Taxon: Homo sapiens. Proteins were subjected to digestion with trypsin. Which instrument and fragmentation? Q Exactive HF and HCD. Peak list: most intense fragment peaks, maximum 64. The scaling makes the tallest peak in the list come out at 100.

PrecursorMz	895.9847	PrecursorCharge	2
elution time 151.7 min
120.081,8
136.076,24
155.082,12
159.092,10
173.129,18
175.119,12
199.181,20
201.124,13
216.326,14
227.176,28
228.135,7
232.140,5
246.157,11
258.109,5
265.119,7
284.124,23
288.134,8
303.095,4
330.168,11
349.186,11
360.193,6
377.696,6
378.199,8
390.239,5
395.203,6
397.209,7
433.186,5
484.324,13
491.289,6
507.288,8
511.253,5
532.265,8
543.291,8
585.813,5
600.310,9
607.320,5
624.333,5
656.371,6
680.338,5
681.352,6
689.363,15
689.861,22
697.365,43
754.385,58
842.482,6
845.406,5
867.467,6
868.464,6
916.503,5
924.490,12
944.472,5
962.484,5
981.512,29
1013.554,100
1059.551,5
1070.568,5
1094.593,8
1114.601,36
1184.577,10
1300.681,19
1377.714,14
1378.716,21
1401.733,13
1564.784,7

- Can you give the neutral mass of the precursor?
  A neutral mass of 1789.955 Da follows from (m/z − 1.00728) × 2.

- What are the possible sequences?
  * ILYTWTPGTLLHYGR: 99%

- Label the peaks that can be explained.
  175.119 (y1+ +R), 232.140 (y2+ +G), 395.203 (y3+ +Y), 532.265 (y4+ +H), 916.503 (y8+), 1013.554 (y9+ +P), 507.288 (y9++), 1114.601 (y10+ +T), 1300.681 (y11+ +W), 1401.733 (y12+ +T), 1564.784 (y13+ +Y), 227.176 (b2+ +IL), 390.239 (b3+ +Y), 491.289 (b4+ +T), 199.181 (a2+), 136.076 (imm. Y), 159.092 (imm. W)